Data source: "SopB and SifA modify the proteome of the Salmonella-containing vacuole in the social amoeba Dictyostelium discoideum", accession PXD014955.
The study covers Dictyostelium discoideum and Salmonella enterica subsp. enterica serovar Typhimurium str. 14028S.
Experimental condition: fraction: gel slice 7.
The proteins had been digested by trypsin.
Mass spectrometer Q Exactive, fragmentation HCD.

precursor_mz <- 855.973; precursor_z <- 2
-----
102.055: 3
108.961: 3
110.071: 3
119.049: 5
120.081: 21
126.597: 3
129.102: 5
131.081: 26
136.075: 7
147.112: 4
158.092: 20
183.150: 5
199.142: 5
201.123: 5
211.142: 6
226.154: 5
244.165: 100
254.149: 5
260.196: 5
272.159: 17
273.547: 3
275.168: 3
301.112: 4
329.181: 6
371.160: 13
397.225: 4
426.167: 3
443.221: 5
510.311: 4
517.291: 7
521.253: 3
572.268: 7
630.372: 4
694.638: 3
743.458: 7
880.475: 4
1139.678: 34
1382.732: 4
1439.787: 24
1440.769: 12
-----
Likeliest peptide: (cam)-TIGNEPWLLLAADIK [leaning]
Assignments:
-----
102.055: 3 immonium E
108.961: 3 unassigned
110.071: 3 unassigned
119.049: 5 unassigned
120.081: 21 unassigned
126.597: 3 unassigned
129.102: 5 y1-H2O
131.081: 26 a1
136.075: 7 unassigned
147.112: 4 y1
158.092: 20 unassigned
183.150: 5 unassigned
199.142: 5 unassigned
201.123: 5 unassigned
211.142: 6 unassigned
226.154: 5 unassigned
244.165: 100 a2
254.149: 5 b2-H2O
260.196: 5 y2
272.159: 17 b2
273.547: 3 unassigned
275.168: 3 unassigned
301.112: 4 GNE internal
329.181: 6 b3
371.160: 13 unassigned
397.225: 4 PWL internal
426.167: 3 unassigned
443.221: 5 b4
510.311: 4 unassigned
517.291: 7 y5
521.253: 3 unassigned
572.268: 7 b5
630.372: 4 y6
694.638: 3 unassigned
743.458: 7 y7
880.475: 4 unassigned
1139.678: 34 y10
1382.732: 4 unassigned
1439.787: 24 y13
1440.769: 12 unassigned
-----